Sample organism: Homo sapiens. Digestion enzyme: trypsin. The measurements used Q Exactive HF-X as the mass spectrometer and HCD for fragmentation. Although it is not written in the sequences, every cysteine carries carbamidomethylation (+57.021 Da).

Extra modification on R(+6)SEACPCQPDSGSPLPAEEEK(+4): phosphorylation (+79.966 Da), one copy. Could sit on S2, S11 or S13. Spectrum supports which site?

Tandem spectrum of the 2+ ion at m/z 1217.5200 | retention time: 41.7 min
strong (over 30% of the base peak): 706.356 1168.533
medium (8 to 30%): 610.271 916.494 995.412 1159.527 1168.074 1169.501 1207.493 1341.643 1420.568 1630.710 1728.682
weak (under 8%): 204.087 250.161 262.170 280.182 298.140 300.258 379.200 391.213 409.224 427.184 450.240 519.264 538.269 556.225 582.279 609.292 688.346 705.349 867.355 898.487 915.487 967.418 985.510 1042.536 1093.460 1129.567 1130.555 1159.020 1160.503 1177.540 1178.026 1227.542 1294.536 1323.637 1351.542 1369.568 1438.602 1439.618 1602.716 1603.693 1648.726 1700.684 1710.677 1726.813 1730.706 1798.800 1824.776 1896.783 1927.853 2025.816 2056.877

Looking at b11 at 1294.536 and b12 at 1351.542, the match is with S13, not with S11. A modification at S13 accounts for b5 at 610.271, b8 at 995.412 and b10 at 1207.493, whereas one at S2 does not. The site is S13, and the peptide is written R(+6)SEACPCQPDSGS(ph)PLPAEEEK(+4).

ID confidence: 99%
Peak annotations: 250.161 (b2), 262.170 (y2-H2O), 280.182 (y2), 298.140 (PAE internal), 379.200 (b3), 391.213 (y3-H2O), 409.224 (y3), 427.184 (PAEE internal), 450.240 (b4), 538.269 (y4), 556.225 (PAEEE internal), 582.279 (a5), 610.271 (b5), 688.346 (y6-H2O), 706.356 (y6), 867.355 (b7), 898.487 (y8-H2O), 916.494 (y8), 967.418 (a8), 985.510 (y9-H3PO4), 995.412 (b8), 1042.536 (y10-H3PO4), 1093.460 (b20-H3PO4(2+)), 1129.567 (y11-H3PO4), 1168.533 (p-H3PO4(2+)), 1207.493 (b10), 1227.542 (y11), 1294.536 (b11), 1341.643 (y13-H3PO4), 1351.542 (b12), 1420.568 (b13-H3PO4), 1439.618 (y13), 1630.710 (b15-H3PO4), 1700.684 (a15), 1710.677 (b15-H2O), 1728.682 (b15), 1798.800 (b17-H3PO4), 1824.776 (y16), 1896.783 (b17), 1927.853 (b18-H3PO4), 2025.816 (b18), 2056.877 (b19-H3PO4)